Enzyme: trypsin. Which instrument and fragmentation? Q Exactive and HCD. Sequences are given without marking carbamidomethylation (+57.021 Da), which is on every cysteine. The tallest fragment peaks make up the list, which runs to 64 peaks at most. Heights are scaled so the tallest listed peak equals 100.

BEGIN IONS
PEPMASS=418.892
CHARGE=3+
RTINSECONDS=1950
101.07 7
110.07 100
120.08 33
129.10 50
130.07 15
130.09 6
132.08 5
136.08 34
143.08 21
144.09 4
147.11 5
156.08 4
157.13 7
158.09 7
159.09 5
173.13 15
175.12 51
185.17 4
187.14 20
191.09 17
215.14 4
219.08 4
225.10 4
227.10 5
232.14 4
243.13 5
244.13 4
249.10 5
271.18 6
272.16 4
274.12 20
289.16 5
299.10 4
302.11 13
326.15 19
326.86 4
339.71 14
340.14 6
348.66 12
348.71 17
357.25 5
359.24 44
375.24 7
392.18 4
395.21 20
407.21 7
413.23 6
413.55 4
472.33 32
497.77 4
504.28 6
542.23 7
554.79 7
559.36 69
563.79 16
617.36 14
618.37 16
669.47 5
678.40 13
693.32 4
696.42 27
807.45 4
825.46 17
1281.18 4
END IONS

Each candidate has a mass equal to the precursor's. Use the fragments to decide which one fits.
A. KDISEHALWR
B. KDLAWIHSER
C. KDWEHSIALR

Which one? C, KDWEHSIALR. How many b and y ions does each candidate match? 3 for A, 3 for B and 10 for C.

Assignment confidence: almost certain, 99%
Peak assignments:
| m/z | ion |
|---|---|
| 110.07 | imm H |
| 158.09 | y(1)-NH3 |
| 159.09 | imm W |
| 175.12 | y(1) |
| 225.10 | internal HS |
| 227.10 | b(2)-NH3 |
| 271.18 | y(2)-NH3 |
| 272.16 | internal SIA |
| 274.12 | internal DW-CO |
| 302.11 | internal DW |
| 339.71 | y(6)-H2O²⁺ |
| 340.14 | b(5)-NH3²⁺ |
| 348.66 | b(5)²⁺ |
| 348.71 | y(6)²⁺ |
| 359.24 | y(3) |
| 392.18 | b(6)²⁺ |
| 472.33 | y(4) |
| 497.77 | y(8)-NH3²⁺ |
| 542.23 | b(4)-NH3 |
| 554.79 | y(9)-H2O²⁺ |
| 559.36 | y(5) |
| 563.79 | y(9)²⁺ |
| 678.40 | y(6)-H2O |
| 696.42 | y(6) |
| 807.45 | y(7)-H2O |
| 825.46 | y(7) |